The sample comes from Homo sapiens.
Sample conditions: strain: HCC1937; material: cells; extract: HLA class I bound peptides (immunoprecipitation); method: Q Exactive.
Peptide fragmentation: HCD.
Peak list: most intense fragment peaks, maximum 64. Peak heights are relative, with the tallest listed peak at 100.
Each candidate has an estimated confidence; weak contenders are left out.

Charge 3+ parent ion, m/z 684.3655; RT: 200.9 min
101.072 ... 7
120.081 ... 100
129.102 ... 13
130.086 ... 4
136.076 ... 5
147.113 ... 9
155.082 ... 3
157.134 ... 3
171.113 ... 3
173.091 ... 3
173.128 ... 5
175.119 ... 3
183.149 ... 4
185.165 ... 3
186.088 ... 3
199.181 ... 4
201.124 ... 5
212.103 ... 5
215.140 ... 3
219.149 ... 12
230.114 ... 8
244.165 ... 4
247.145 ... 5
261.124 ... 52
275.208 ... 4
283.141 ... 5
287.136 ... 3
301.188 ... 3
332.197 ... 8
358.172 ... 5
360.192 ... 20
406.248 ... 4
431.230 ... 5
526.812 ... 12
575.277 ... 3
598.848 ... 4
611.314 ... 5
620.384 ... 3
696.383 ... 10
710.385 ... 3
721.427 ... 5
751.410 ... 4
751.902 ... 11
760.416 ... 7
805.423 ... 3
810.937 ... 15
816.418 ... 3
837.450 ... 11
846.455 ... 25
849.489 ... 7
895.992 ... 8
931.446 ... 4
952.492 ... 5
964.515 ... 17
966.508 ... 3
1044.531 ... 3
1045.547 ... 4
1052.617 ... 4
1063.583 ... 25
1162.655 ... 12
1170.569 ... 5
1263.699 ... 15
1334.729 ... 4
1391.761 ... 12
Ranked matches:
  (ac)-AFVATQGATVVDQTTLMKK (prob. 99%)
PTMs: acetylation on the N-terminus | Elemental formula: C90H151N23O29S | Theoretical neutral mass: 2050.0769 Da | Cleavages seen: 16 of 18 | Species: Homo sapiens | Measured neutral mass: 2050.075 Da
What each peak is:
101.072 ... 7 [Imm-Q]
120.081 ... 100 [Imm-F]
129.102 ... 13 [y1-H2O+]
130.086 ... 4 [y1-NH3+]
136.076 ... 5 [n/a]
147.113 ... 9 [y1+]
155.082 ... 3 [internal AT-H2O]
157.134 ... 3 [n/a]
171.113 ... 3 [internal VA]
173.091 ... 3 [internal AT]
173.128 ... 5 [internal TV-CO]
175.119 ... 3 [n/a]
183.149 ... 4 [n/a]
185.165 ... 3 [n/a]
186.088 ... 3 [internal QG]
199.181 ... 4 [n/a]
201.124 ... 5 [internal TV]
212.103 ... 5 [internal TQ-H2O]
215.140 ... 3 [internal TL]
219.149 ... 12 [internal FV-CO]
230.114 ... 8 [internal TQ]
244.165 ... 4 [n/a]
247.145 ... 5 [internal FV]
261.124 ... 52 [b2+]
275.208 ... 4 [y2+]
283.141 ... 5 [n/a]
287.136 ... 3 [internal TQG]
301.188 ... 3 [n/a]
332.197 ... 8 [a3+]
358.172 ... 5 [internal ATQG]
360.192 ... 20 [b3+]
406.248 ... 4 [y3+]
431.230 ... 5 [b4+]
526.812 ... 12 [n/a]
575.277 ... 3 [n/a]
598.848 ... 4 [n/a]
611.314 ... 5 [n/a]
620.384 ... 3 [y5+]
696.383 ... 10 [y13++]
710.385 ... 3 [n/a]
721.427 ... 5 [y6+]
751.410 ... 4 [y14-H2O++]
751.902 ... 11 [y14-NH3++]
760.416 ... 7 [y14++]
805.423 ... 3 [n/a]
810.937 ... 15 [y15++]
816.418 ... 3 [n/a]
837.450 ... 11 [y16-H2O++]
846.455 ... 25 [y16++]
849.489 ... 7 [y7+]
895.992 ... 8 [y17++]
931.446 ... 4 [n/a]
952.492 ... 5 [n/a]
964.515 ... 17 [y8+]
966.508 ... 3 [n/a]
1044.531 ... 3 [n/a]
1045.547 ... 4 [n/a]
1052.617 ... 4 [n/a]
1063.583 ... 25 [y9+]
1162.655 ... 12 [y10+]
1170.569 ... 5 [n/a]
1263.699 ... 15 [y11+]
1334.729 ... 4 [y12+]
1391.761 ... 12 [y13+]